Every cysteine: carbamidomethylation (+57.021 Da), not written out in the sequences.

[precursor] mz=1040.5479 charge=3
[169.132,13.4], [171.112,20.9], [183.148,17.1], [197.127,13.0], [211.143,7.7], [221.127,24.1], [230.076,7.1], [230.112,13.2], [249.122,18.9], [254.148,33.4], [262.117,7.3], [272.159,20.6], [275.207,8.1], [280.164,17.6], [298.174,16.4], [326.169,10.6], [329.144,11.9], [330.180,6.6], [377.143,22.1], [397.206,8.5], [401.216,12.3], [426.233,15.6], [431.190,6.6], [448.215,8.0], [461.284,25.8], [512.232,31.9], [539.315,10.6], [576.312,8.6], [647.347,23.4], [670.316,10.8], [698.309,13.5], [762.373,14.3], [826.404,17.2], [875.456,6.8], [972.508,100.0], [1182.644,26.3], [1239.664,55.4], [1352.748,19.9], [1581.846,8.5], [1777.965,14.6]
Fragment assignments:
169.132 → int PV-CO
171.112 → b2
183.148 → int PI-CO
197.127 → int PV
211.143 → int PI
221.127 → int TF-CO
230.076 → int ND
230.112 → int TQ
249.122 → int TF
254.148 → b3-H2O
262.117 → int FN
272.159 → b3
275.207 → y2
280.164 → int TPV-H2O
298.174 → int TPV
326.169 → int PLD
329.144 → int NDV
377.143 → int FND
397.206 → int PLDA
401.216 → b4-H2O
426.233 → int PVTQ
461.284 → y3
512.232 → int PLDAD
539.315 → int PVTQL
576.312 → y4
647.347 → y5
698.309 → int PLDADW
762.373 → y6
875.456 → y7
972.508 → y8
1182.644 → y10
1239.664 → y11
1352.748 → y12
1581.846 → y14
1777.965 → y16
Top candidate: AVTFFNDVLSFTPVTQLGPIPLDADWKK
Estimated probability: 99%
Explained intensity: 93% | Cleavages seen: 14 of 27 | Protein match: Glyoxalase/bleomycin resistance protein/dioxygenase (Fjoh_3191, A5FF04) | Protein's organism: Flavobacterium johnsoniae | Residues the ladder does not order: A1-V2, F4-T12, P13-V14, T15-Q16, P19-I20

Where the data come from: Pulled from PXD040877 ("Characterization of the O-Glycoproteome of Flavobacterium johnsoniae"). Species of origin: Flavobacterium johnsoniae UW101. Sample conditions: strain: UW101; material: soluble fraction; extract: SDS-PAGE gel bands, trypsin digest. The proteins were cleaved with trypsin. Recorded on Orbitrap Fusion Lumos.